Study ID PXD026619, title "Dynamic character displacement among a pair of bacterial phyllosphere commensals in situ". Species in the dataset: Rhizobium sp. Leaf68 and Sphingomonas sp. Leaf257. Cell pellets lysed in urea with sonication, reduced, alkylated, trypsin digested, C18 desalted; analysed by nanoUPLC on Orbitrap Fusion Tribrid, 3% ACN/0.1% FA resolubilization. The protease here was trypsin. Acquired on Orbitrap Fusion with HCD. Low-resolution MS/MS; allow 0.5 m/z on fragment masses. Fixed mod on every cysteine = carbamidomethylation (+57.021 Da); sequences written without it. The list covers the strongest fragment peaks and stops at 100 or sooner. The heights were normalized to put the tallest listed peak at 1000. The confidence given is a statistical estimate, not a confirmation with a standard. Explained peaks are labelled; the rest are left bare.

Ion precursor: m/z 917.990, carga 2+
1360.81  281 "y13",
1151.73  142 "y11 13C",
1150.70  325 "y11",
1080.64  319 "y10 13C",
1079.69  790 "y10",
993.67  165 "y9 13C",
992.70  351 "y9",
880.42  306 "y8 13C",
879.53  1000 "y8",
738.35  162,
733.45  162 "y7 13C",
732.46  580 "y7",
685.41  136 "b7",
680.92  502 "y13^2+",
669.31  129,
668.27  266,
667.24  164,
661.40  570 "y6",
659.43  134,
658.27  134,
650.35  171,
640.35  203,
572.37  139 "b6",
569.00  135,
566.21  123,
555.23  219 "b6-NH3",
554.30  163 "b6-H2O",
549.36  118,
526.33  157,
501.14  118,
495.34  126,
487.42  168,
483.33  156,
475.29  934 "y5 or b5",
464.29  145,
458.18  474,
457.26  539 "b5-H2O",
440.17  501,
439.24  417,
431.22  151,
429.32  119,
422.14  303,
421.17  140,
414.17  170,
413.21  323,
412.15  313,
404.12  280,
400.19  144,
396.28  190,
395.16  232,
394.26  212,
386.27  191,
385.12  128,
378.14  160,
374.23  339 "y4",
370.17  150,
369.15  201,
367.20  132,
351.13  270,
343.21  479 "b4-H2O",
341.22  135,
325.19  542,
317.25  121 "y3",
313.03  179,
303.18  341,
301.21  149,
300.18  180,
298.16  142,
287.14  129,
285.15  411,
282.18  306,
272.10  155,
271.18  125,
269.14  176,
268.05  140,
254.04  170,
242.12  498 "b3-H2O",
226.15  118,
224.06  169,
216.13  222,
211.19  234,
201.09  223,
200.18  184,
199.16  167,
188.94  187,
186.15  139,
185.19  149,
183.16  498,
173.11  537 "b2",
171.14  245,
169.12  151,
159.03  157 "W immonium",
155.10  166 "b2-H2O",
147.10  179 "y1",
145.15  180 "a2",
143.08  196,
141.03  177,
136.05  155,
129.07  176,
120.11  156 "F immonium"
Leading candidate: ATSTNPIASIFAWTGGLK
Certainty: 99%
Elemental formula: C84H131N21O25
Calculated monoisotopic mass: 1833.9625 Da
Explained intensity: 42%
Bonds covered: 12 of 17
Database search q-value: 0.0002
Neutral mass: 1833.965 Da
Order taken from the database: A1-T2, S3-N5, W13-T14, G16-L17